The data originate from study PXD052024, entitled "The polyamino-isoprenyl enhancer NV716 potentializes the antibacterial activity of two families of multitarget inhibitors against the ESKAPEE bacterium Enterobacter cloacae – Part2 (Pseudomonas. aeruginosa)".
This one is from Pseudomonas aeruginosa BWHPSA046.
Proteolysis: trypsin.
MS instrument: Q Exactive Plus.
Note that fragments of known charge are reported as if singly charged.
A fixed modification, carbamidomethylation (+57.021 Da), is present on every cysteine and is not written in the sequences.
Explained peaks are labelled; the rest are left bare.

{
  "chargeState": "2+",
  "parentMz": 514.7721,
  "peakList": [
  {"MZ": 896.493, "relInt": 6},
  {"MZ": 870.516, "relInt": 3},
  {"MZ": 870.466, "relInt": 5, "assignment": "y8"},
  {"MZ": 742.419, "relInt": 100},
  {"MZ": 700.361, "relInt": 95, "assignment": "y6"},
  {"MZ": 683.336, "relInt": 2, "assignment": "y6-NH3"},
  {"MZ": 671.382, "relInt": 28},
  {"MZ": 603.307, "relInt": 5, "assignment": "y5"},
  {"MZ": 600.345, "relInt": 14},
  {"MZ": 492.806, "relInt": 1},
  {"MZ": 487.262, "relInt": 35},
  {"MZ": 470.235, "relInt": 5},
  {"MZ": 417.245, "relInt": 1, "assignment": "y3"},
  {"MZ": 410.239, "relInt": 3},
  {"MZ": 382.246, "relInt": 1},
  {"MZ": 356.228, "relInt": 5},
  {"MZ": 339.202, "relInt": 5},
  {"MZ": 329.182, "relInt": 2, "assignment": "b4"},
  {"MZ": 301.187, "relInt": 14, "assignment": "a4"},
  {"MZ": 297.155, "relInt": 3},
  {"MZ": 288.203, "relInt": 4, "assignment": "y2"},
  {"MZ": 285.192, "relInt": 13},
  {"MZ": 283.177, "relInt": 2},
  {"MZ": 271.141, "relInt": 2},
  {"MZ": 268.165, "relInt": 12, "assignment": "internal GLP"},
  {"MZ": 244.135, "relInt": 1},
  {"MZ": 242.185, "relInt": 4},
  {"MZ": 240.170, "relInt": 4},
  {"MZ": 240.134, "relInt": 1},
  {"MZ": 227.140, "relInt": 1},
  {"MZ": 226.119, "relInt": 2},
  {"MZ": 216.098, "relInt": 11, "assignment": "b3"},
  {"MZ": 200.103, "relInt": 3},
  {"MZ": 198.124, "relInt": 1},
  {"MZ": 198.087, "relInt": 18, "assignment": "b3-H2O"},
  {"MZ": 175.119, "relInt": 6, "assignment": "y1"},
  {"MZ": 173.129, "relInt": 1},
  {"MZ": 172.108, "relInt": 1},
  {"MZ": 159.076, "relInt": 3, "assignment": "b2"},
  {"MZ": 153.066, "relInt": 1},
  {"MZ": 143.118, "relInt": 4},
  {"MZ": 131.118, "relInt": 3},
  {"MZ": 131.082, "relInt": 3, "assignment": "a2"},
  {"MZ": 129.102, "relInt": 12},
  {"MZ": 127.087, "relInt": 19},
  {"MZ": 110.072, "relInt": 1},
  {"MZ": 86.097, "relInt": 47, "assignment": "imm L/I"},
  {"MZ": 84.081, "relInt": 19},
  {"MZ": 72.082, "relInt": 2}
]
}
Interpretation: ASGLPGEEIR, 99%
Elemental formula: C43H73N13O16 | Calculated monoisotopic mass: 1027.5298 Da | Share of listed intensity explained: 43% | Cleavages seen: 7 of 9 | Species: Pseudomonas aeruginosa | Order not fixed by the main ion series: A1-S2, G6-E7